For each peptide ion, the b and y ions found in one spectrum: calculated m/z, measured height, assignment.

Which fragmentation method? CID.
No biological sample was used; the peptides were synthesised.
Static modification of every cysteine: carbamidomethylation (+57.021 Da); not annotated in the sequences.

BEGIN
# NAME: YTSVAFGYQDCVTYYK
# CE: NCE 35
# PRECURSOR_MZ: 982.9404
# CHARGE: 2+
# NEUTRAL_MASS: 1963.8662
mass/charge	Relative intensity	Annotation
310.176	7.1	y2+
352.150	1.2	b3+
451.219	2.7	b4+
473.239	10.8	y3+
522.256	7.9	b5+
574.287	25.4	y4+
620.271	1.4	y9++
648.782	3.1	y10++
669.324	6.0	b6+
673.356	7.8	y5+
722.316	8.2	y11++
726.346	6.8	b7+
757.835	7.4	y12++
807.369	10.6	y13++
833.386	14.5	y6+
850.885	21.4	y14++
889.409	11.7	b8+
901.409	7.5	y15++
948.413	34.4	y7+
1017.468	3.8	b9+
1076.472	38.8	y8+
1132.495	9.6	b10+
1239.535	26.3	y9+
1292.525	2.8	b11+
1296.557	100.0	y10+
1391.594	6.0	b12+
1443.625	67.0	y11+
1492.641	4.3	b13+
1514.662	39.9	y12+
1613.730	1.5	y13+
1655.705	5.6	b14+
1700.762	0.9	y14+
1801.810	1.3	y15+
1818.768	3.8	b15+
END

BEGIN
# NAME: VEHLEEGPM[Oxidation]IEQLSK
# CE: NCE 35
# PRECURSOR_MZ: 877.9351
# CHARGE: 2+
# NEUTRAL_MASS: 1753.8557
mass/charge	Relative intensity	Annotation
347.229	6.2	y3+
366.177	31.7	b3+
397.688	0.3	b7++
446.214	0.3	b8++
475.287	11.9	y4+
479.261	24.1	b4+
481.255	1.4	y8++
574.287	1.1	y10++
576.274	0.3	b10++
604.330	21.8	y5+
608.304	41.7	b5+
640.795	1.4	b11++
695.350	5.8	y12++
704.824	2.5	b12++
717.414	6.8	y6+
737.346	75.4	b6+
761.366	6.3	b13++
763.880	78.9	y13++
794.368	39.0	b7+
804.882	3.7	b14++
828.401	11.9	y14++
864.450	1.4	y7+
891.421	1.4	b8+
961.502	42.7	y8+
1018.524	100.0	y9+
1038.456	7.5	b9+
1147.566	56.9	y10+
1151.540	16.1	b10+
1276.609	60.7	y11+
1280.583	15.6	b11+
1389.693	26.8	y12+
1408.641	7.5	b12+
1521.725	11.6	b13+
1526.752	1.5	y13+
1608.757	3.5	b14+
1655.795	0.1	y14+
END

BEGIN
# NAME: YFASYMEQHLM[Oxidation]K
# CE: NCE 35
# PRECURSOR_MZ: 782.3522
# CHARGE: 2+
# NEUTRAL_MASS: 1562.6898
mass/charge	Relative intensity	Annotation
294.148	2.3	y2+
311.139	5.6	b2+
382.176	3.5	b3+
401.200	1.8	y6++
407.232	2.9	y3+
469.208	1.5	b4+
544.291	6.8	y4+
548.252	3.2	y8++
579.240	1.7	b9++
591.768	8.2	y9++
627.286	20.1	y10++
632.271	5.5	b5+
672.350	5.6	y5+
700.820	9.5	y11++
709.299	100.0	b11++
763.312	3.8	b6+
801.392	9.3	y6+
892.355	3.1	b7+
932.433	17.1	y7+
1020.413	4.0	b8+
1095.496	9.0	y8+
1157.472	2.8	b9+
1182.528	9.3	y9+
1253.565	9.7	y10+
1270.556	6.0	b10+
1400.634	0.9	y11+
1417.592	4.0	b11+
END

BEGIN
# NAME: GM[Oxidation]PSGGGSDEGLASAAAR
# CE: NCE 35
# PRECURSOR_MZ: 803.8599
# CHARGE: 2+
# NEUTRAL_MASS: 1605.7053
mass/charge	Relative intensity	Annotation
246.156	0.5	y2+
317.193	0.9	y3+
388.230	1.5	y4+
389.149	0.7	b4+
423.227	0.1	y9++
446.170	0.5	b5+
475.262	4.2	y5+
503.192	0.6	b6+
524.257	0.1	y11++
546.299	4.0	y6+
560.213	0.4	b7+
581.278	0.1	y13++
609.789	0.5	y14++
647.245	0.4	b8+
653.305	0.4	y15++
659.383	0.7	y7+
701.831	100.0	y16++
716.405	3.4	y8+
762.272	1.3	b9+
775.349	0.5	y17++
845.448	3.5	y9+
891.315	0.9	b10+
948.336	0.2	b11+
960.474	1.9	y10+
1047.506	1.7	y11+
1061.420	1.2	b12+
1104.528	2.5	y12+
1132.458	1.6	b13+
1161.549	2.5	y13+
1218.571	4.0	y14+
1219.490	2.5	b14+
1290.527	0.9	b15+
1305.603	0.6	y15+
1361.564	0.5	b16+
1402.656	5.5	y16+
1432.601	0.5	b17+
END

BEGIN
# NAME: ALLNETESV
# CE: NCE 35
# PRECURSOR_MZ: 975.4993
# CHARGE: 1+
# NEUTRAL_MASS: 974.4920
mass/charge	Relative intensity	Annotation
298.213	1.5	b3+
334.161	0.5	y3+
412.255	2.9	b4+
435.209	2.2	y4+
541.298	31.9	b5+
564.251	4.8	y5+
642.346	24.3	b6+
678.294	17.7	y6+
771.388	100.0	b7+
791.378	22.9	y7+
858.420	72.8	b8+
904.462	5.4	y8+
END

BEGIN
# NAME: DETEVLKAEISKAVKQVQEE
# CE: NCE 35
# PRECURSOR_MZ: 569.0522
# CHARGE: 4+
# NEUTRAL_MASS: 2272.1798
mass/charge	Relative intensity	Annotation
245.077	100.0	b2+
277.103	13.9	y2+
346.124	15.3	b3+
353.533	1.2	y9+++
380.695	1.2	y6++
382.544	1.9	y10+++
405.162	9.1	y3+
420.238	3.6	y11+++
443.729	6.3	b8++
448.573	5.1	b12+++
465.748	6.6	y8++
472.252	3.2	b13+++
475.167	11.0	b4+
504.230	17.8	y4+
505.275	9.1	b14+++
508.251	43.0	b9++
529.796	81.6	y9++
567.324	0.8	y15+++
573.312	14.0	y10++
574.235	8.0	b5+
590.660	4.1	b16+++
608.309	6.4	b11++
623.682	10.5	b17+++
629.854	34.2	y11++
632.289	13.1	y5+
666.369	22.9	b18+++
687.320	17.0	b6+
694.375	38.7	y12++
709.383	56.2	b19+++
720.058	20.5	y19+++
729.894	81.6	y13++
757.409	19.1	b14++
760.384	15.0	y6+
793.941	8.3	y14++
815.415	2.5	b7+
821.457	2.9	b15++
850.483	6.6	y15++
859.452	9.0	y7+
885.486	3.4	b16++
886.452	3.6	b8+
900.017	3.4	y16++
930.489	7.2	y8+
935.020	1.3	b17++
964.539	1.3	y17++
1015.494	3.8	b9+
1058.584	0.5	y9+
1063.571	0.3	b19++
1079.584	0.3	y19++
1128.578	1.3	b10+
1145.616	0.4	y10+
1215.610	0.6	b11+
1343.705	0.1	b12+
1387.743	0.2	y12+
END